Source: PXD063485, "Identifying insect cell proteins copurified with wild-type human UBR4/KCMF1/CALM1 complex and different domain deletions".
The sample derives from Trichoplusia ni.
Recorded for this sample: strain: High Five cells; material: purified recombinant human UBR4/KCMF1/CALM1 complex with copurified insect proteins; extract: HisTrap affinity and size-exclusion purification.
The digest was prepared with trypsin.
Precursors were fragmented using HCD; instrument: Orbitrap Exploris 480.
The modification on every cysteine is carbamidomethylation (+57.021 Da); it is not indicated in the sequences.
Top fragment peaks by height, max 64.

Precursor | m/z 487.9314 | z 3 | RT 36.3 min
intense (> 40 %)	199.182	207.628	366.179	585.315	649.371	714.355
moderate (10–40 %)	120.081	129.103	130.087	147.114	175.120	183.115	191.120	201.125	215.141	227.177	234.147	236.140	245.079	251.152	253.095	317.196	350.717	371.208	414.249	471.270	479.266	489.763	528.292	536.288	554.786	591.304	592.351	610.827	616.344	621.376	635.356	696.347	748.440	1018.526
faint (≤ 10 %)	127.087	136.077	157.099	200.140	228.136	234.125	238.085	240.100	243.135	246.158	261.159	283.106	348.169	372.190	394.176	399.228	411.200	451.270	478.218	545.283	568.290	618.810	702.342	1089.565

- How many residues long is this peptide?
  15 residues in total.

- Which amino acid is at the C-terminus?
  Residue: arginine (R).

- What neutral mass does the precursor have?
  1460.772 Da, where the mass equals 3 times (m/z − 1.00728).

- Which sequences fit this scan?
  {"LHDILGVEGGGPAAR": 0.99}

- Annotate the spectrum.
  129.103 (internal-GV-CO); 157.099 (internal-GV); 175.120 (y1); 199.182 (internal-IL-CO); 207.628 (y4^2+); 227.177 (internal-IL); 236.140 (y5^2+); 246.158 (y2); 251.152 (b2); 253.095 (internal-HD); 317.196 (y3); 348.169 (b3-H2O); 366.179 (b3); 399.228 (internal-DILG); 414.249 (y4); 451.270 (a4); 471.270 (y5); 479.266 (b4); 528.292 (y6); 568.290 (y7-NH3); 585.315 (y7); 592.351 (b5); 621.376 (a6); 649.371 (b6); 696.347 (y8-H2O); 714.355 (y8); 748.440 (b7)

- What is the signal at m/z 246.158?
  The ion at m/z 246.158 is y2, corresponding to the last 2 residues (AR), charge 1+.

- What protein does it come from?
  dual-specificity kinase (LOC113495965, A0A7E5VR02), residues 436 to 450.

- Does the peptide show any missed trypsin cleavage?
  There are none.

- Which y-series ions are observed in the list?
  y1, y2, y3, y4, y5, y6, y7 and y8.